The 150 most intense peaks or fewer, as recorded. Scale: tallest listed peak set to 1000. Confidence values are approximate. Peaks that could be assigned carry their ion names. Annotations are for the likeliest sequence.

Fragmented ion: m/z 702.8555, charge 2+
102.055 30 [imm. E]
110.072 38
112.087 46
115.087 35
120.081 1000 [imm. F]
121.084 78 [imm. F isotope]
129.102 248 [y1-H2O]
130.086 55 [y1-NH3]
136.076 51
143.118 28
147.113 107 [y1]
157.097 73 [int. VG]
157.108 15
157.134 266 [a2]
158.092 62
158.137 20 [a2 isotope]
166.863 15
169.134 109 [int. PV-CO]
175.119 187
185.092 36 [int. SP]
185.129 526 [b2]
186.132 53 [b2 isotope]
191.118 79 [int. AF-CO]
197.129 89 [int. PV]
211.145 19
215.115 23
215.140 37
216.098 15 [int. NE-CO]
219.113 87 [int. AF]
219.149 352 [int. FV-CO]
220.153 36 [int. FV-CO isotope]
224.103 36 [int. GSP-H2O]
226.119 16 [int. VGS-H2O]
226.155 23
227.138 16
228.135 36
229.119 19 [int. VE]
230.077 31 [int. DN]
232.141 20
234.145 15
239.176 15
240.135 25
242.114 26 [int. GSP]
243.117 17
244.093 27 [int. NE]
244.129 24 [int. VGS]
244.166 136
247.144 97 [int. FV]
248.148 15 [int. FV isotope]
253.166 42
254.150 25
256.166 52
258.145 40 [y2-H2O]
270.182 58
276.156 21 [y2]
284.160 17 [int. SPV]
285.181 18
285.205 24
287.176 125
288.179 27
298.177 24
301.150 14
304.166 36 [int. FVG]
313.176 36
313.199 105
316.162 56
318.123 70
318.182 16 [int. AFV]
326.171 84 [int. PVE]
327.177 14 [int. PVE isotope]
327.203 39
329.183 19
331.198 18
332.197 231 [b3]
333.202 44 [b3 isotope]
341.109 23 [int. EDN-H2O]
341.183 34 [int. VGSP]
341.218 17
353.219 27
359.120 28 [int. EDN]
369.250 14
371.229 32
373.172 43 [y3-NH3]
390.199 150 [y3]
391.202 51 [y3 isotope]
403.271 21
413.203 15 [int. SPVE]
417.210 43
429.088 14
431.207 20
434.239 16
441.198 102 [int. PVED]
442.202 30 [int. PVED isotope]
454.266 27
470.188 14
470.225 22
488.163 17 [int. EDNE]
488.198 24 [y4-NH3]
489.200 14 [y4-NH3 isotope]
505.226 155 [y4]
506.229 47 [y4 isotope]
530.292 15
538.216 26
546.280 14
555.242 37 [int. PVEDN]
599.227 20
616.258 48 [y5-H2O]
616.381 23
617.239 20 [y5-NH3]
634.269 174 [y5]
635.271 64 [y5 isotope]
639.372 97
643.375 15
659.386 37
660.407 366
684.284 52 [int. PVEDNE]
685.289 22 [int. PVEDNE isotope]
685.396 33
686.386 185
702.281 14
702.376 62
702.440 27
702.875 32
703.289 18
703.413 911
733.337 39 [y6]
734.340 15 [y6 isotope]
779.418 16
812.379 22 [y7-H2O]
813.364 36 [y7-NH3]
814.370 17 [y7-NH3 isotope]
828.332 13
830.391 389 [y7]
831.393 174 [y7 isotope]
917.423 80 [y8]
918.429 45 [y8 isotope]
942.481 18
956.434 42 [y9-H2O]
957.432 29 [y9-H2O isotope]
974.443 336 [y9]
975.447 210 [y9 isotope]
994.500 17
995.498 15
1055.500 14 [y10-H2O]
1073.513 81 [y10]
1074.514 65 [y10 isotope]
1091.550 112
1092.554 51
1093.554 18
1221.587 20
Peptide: IAFVGSPVEDNEK, probability 0.99
Mods: none | Theoretical neutral mass: 1403.6933 Da | Precursor mass error: +2.3 ppm | Share of listed intensity explained: 63% | Bonds covered: 11 of 12 | From protein: 26S proteasome non-ATPase regulatory subunit 4 (PSMD4, P55036) | Position in protein: 110-122 | Organism: Homo sapiens

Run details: The sample was obtained from Homo sapiens. Conditions of this sample: clinical group: histologically normal; time: adult; material: CD4+ T cells; extract: basic reversed-phase peptide fractionation; method: basic reversed-phase fractionation, LTQ Orbitrap Velos; fraction: 08. Fragmented using HCD.